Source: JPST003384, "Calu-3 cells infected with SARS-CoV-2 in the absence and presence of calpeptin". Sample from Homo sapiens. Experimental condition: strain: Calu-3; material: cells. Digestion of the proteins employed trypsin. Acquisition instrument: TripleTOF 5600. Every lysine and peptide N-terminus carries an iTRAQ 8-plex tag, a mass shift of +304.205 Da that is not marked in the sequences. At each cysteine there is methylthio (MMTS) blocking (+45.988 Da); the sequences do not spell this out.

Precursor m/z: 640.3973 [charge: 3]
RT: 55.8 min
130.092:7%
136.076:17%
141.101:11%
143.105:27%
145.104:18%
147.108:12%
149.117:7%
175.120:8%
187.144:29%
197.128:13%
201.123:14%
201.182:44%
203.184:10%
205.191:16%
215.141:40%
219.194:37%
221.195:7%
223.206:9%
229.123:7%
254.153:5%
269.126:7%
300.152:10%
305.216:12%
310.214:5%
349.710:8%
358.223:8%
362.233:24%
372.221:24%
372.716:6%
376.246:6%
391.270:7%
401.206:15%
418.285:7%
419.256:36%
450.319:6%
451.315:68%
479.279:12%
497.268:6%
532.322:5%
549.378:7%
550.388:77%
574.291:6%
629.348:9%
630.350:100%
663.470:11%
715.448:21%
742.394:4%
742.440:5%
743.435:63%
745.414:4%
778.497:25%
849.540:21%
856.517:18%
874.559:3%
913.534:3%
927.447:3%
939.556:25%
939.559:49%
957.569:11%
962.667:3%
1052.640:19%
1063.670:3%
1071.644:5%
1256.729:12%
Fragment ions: y1 (451.315); y2 (550.388); y3 (663.470); y4 (778.497); y5 (849.540); y7 (1063.670); b1 (362.233); b2 (419.256); b4 (630.350); b5 (743.435); b6 (856.517); b7 (957.569); b10 (1256.729); b7-H2O (939.556); b8-H2O (1052.640); IT-CO internal (187.144); IT-H2O internal (197.128); IT internal (215.141); GPN internal (269.126); TLAD internal (401.206)
Best match: GGPNIITLADIVK
Match confidence: secure
Next best: none found
Mods: only the fixed ones | Calculated monoisotopic mass: 1918.1713 Da | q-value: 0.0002 | Residues the ladder does not order: P3-N4